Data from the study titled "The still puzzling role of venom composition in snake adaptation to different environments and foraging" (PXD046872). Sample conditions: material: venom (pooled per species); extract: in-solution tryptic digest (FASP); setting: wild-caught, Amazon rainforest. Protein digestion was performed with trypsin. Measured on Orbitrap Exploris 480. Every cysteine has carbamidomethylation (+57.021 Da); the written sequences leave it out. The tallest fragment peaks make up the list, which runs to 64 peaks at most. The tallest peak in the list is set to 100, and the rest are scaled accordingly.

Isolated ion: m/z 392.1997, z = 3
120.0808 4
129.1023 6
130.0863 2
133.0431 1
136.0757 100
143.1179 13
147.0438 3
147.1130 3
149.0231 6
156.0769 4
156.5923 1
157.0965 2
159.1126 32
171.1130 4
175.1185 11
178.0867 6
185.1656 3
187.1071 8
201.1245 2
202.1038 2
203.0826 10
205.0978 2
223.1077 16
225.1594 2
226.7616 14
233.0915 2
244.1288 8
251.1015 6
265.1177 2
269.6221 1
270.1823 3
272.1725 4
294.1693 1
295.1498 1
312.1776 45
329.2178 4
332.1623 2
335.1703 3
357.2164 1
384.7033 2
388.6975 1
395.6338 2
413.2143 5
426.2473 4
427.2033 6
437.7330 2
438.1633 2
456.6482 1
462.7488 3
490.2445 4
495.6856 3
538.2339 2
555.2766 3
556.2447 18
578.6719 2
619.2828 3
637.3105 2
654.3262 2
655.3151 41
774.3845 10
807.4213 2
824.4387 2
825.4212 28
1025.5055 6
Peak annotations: 129.1023: int. VG-CO; 136.0757: Imm-Y; 143.1179: int. GI-CO; 156.5923: y2++; 157.0965: int. VG; 159.1126: int. SV-CO; 171.1130: int. GI; 175.1185: y1; 187.1071: int. SV; 205.0978: y3-H2O++; 223.1077: a2; 233.0915: b2-H2O; 244.1288: int. SVG; 251.1015: b2; 269.6221: y4-H2O++; 270.1823: int. VGI; 294.1693: y2-H2O; 295.1498: y2-NH3; 312.1776: y2; 332.1623: b3-H2O; 384.7033: y6++; 413.2143: y7++; 427.2033: y3; 462.7488: y8++; 538.2339: y4-H2O; 556.2447: y4; 637.3105: y5-H2O; 655.3151: y5; 825.4212: y7
Best match: YSVGIVQ(deam)DHR - 0.99
PTMs: deamidation on Q7 | Molecular formula: C51H79N15O17 | Calculated monoisotopic mass: 1173.5778 Da | Bonds covered: 8 of 9 | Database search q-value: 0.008